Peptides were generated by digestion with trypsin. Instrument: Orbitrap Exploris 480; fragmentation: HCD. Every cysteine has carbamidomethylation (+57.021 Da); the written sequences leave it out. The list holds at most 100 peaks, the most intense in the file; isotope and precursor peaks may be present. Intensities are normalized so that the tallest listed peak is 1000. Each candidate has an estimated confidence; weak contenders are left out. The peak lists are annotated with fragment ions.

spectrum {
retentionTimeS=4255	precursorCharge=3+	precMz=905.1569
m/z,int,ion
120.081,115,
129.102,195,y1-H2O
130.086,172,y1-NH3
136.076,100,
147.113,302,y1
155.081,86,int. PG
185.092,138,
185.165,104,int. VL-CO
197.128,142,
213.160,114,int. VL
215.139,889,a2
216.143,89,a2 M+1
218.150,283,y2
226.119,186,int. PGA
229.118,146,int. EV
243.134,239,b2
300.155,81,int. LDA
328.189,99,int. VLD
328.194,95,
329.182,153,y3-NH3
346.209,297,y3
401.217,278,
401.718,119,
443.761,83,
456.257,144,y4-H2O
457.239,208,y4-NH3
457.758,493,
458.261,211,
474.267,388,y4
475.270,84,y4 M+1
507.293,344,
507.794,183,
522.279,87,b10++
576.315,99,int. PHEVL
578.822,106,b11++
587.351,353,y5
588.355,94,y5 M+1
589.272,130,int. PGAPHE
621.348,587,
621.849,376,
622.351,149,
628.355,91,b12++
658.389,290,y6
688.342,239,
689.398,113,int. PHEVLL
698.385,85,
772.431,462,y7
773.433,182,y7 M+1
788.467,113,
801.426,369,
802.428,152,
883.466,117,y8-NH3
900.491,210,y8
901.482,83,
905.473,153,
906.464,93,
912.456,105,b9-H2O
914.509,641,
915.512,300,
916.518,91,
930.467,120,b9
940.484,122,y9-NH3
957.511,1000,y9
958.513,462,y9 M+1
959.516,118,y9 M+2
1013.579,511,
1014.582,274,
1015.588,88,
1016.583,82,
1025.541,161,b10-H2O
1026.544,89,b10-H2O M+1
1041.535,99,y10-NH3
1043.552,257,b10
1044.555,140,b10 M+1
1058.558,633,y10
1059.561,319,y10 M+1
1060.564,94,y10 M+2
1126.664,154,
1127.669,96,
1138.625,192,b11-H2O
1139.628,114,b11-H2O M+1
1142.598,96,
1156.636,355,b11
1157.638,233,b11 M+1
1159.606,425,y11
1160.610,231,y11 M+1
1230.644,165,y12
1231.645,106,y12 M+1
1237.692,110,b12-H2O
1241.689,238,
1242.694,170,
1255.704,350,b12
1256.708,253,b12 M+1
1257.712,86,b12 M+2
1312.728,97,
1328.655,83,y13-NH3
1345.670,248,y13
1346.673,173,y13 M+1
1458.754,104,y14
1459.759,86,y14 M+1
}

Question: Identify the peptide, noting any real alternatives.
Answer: EIPGAPHEVLLVLDATTGQNALQQAK
Certainty: 99%
Not ruled out: -

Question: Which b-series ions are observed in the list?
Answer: b2, b9, b10, b11 and b12.

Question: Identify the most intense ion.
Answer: m/z 957.511 = y9; the last 9 residues (GQNALQQAK), charge 1+.

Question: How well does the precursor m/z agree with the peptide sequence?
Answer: Error in ppm: +1.6 (calculated m/z 905.1555).

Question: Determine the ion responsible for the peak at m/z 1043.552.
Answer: m/z: 1043.552 | Ion: b10 | Description: the first 10 residues (EIPGAPHEVL), charge 1+